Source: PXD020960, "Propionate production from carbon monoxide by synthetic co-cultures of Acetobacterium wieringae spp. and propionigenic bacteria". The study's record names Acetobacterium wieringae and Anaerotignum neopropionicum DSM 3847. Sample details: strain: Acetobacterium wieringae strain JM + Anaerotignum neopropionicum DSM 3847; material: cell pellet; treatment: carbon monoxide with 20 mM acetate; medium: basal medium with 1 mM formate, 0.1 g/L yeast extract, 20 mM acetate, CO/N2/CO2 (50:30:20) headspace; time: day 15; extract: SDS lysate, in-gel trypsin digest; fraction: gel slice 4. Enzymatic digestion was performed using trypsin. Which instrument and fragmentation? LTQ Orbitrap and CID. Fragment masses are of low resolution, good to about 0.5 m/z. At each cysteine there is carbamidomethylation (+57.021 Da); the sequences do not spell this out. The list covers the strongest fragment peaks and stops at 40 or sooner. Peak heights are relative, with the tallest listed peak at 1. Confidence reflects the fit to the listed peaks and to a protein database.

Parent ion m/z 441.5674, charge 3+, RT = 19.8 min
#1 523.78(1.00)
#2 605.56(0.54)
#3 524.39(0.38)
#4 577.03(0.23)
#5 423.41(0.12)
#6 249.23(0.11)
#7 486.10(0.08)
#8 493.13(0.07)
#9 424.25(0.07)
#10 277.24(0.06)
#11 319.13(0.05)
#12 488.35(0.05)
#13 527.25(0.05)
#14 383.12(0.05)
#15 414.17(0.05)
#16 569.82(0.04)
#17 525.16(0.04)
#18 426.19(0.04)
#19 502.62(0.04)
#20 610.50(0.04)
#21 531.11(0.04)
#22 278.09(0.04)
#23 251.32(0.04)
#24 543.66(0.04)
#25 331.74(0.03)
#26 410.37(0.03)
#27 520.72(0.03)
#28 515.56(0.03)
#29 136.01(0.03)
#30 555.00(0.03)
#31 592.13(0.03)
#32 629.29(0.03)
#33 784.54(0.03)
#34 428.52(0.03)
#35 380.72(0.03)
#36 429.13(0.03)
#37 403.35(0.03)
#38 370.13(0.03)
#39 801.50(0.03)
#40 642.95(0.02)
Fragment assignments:
- 488.35: y8++
- 523.78: y9++ +A
- 605.56: y10++ +Y
- 277.24: b2 +IY
- 249.23: a2
- 486.10: y4-H2O or b4-H2O
- 136.01: immonium Y
Call: IYARPFADNQK (very likely)
Mass error: +1.9 ppm
Share of listed intensity explained: 50%
Cleavages seen: 3 of 10
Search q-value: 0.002
Measured neutral mass: 1321.680 Da